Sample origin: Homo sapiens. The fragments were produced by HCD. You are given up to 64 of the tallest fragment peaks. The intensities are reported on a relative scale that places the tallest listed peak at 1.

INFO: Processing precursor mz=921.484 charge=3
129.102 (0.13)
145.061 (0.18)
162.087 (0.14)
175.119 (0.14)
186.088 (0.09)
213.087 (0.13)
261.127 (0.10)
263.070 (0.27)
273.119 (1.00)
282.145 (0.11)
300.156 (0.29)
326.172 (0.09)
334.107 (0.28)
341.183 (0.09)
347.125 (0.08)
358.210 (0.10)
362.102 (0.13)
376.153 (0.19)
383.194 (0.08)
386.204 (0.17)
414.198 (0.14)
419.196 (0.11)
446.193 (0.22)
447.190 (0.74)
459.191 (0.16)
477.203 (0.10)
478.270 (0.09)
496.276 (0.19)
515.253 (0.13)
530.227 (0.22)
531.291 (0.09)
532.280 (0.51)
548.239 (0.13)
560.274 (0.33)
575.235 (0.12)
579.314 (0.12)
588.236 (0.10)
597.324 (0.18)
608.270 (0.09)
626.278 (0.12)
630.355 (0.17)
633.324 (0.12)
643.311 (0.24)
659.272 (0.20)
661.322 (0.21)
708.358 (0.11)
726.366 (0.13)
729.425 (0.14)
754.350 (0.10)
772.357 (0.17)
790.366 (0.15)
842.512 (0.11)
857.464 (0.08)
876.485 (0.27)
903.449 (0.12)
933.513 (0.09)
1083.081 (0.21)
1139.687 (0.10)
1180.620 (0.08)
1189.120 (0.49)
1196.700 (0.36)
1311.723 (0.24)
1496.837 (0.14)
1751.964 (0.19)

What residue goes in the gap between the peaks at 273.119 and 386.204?
For a gap of 113.085, the match is leucine or isoleucine (L/I), with residue mass 113.084.

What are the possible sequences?
SGQLPDPTTNPSAGKDGPSLLVVEQVR
Match probability: 0.99
Other contenders: n/a

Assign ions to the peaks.
b2 at 145.061, y1 at 175.119, b3 at 273.119, internal PTT-H2O at 282.145, internal PTT at 300.156, internal LPD at 326.172, a4 at 358.210, b4 at 386.204, internal PTTN at 414.198, y4 at 531.291, internal PDPTTN at 626.278, y5 at 630.355, b15^2 at 726.366, y6 at 729.425, y7 at 842.512, y17^2 at 876.485, y18^2 at 933.513, y21^2 at 1083.081, y10 at 1139.687, y23-NH3^2 at 1180.620, y23^2 at 1189.120, y11 at 1196.700, y12 at 1311.723, y14 at 1496.837, y17 at 1751.964

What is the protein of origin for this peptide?
Leucine-rich repeat-containing protein 47 (LRRC47, Q8N1G4), residues 528 to 554.